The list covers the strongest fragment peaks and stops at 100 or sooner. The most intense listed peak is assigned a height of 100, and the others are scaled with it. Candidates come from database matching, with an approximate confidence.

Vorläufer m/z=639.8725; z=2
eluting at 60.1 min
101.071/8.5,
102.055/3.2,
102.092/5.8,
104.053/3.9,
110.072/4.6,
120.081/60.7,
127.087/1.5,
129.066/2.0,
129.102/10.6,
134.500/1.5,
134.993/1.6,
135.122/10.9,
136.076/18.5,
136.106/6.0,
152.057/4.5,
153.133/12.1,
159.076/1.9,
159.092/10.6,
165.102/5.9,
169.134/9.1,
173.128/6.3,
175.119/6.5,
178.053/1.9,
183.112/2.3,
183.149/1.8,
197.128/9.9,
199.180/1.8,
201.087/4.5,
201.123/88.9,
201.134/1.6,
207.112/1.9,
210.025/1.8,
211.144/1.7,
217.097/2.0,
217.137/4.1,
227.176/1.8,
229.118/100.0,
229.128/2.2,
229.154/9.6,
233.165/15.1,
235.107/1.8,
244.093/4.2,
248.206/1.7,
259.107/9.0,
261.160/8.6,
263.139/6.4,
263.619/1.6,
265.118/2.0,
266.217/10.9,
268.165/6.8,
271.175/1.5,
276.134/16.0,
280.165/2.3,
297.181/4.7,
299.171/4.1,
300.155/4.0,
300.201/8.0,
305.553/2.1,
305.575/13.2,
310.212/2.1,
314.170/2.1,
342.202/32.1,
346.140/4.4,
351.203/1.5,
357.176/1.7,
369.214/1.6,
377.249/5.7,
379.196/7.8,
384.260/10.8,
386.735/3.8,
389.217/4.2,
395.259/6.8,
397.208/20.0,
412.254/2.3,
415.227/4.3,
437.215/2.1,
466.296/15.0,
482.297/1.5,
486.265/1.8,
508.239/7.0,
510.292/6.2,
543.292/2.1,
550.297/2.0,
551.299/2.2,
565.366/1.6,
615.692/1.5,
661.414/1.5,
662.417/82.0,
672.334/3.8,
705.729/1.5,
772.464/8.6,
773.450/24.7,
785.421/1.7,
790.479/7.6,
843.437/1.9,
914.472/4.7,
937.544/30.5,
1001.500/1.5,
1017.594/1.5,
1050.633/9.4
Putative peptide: DLLFQPVAELK(+6)
Certainty: 99%
Mods: a heavy SILAC label on K11
Calculated monoisotopic mass: 1277.7327 Da
Mass error: -1.7 ppm
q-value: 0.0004
Assigned peaks: 101.07: Imm-Q | 102.06: Imm-E | 120.08: Imm-F | 135.12: y1-H2O | 136.11: y1-NH3 | 153.13: y1 | 169.13: internal PV-CO | 197.13: internal PV | 199.18: internal LL-CO | 201.09: internal AE | 201.12: a2 | 227.18: internal LL | 229.12: b2 | 233.17: internal LF-CO | 248.21: y2-H2O | 261.16: internal LF | 266.22: y2 | 268.17: internal PVA | 276.13: internal FQ | 300.16: internal VAE | 314.17: internal AEL | 342.20: b3 | 377.25: y3-H2O | 386.74: y7-H2O++ | 389.22: internal LFQ | 395.26: y3 | 397.21: internal PVAE | 466.30: y4 | 510.29: internal PVAEL | 565.37: y5 | 662.42: y6 | 772.46: y7-H2O | 773.45: y7-NH3 | 790.48: y7 | 937.54: y8 | 1050.63: y9

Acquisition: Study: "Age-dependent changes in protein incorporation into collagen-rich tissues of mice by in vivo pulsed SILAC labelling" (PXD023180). The sample under study is from Mus musculus. Bone/cartilage: DTT/IAA, 4 M GuHCl, trypsin; plasma and cryomilled skin: urea/SDS extraction, methanol/chloroform precipitation, trypsin; C18 SPE. Nano-LC (50 cm EASY-Spray, 60 min gradient) on Orbitrap Fusion Lumos or Q Exactive HF. Enzyme: trypsin. Method used for fragmentation: HCD.